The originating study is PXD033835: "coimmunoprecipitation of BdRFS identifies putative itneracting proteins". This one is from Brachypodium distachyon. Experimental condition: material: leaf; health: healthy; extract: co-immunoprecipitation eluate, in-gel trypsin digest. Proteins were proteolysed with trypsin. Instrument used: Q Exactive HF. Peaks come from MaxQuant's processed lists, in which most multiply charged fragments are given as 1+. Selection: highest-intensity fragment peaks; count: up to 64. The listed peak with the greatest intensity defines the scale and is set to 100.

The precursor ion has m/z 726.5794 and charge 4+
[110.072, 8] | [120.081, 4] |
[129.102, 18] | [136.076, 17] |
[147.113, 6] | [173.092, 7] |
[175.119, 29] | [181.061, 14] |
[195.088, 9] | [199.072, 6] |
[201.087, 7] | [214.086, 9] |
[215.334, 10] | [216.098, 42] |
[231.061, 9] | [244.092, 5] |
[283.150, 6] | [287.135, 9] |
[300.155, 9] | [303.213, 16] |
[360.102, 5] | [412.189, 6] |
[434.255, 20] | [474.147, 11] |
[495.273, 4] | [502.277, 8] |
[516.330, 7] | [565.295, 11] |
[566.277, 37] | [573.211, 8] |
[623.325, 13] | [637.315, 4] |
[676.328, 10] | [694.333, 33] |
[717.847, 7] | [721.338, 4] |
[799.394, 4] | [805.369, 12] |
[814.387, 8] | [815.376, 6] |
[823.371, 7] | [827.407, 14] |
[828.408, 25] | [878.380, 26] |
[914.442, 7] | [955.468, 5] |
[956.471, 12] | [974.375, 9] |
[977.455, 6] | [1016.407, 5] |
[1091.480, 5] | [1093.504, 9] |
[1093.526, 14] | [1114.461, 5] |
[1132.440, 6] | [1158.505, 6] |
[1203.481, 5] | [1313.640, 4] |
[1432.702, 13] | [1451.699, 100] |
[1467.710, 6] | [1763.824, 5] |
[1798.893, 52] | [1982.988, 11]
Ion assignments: 175.119 [y1 +R] | 303.213 [y2 +K] | 434.255 [y3 +M] | 565.295 [y4 +M] | 283.150 [y4 2+] | 694.333 [y5 +E] | 823.371 [y6 +E] | 412.189 [y6 2+] | 974.375 [y7 +C[Trioxidation]] | 1132.440 [y9 +GT] | 1203.481 [y10 +A] | 216.098 [b2 +SQ] | 287.135 [b3 +A] | 676.328 [y5-H2O] | 805.369 [y6-H2O] | 199.072 [b2-NH3] | 956.471 [b19-H2O 2+] | 300.155 [int. GEI] | 110.072 [H immonium] | 136.076 [Y immonium]
Possible identities:
1) SQAETGEIKGHYLNATAGTC[Trioxidation]EEMMKR | 40%
Neutral mass: 2902.288 Da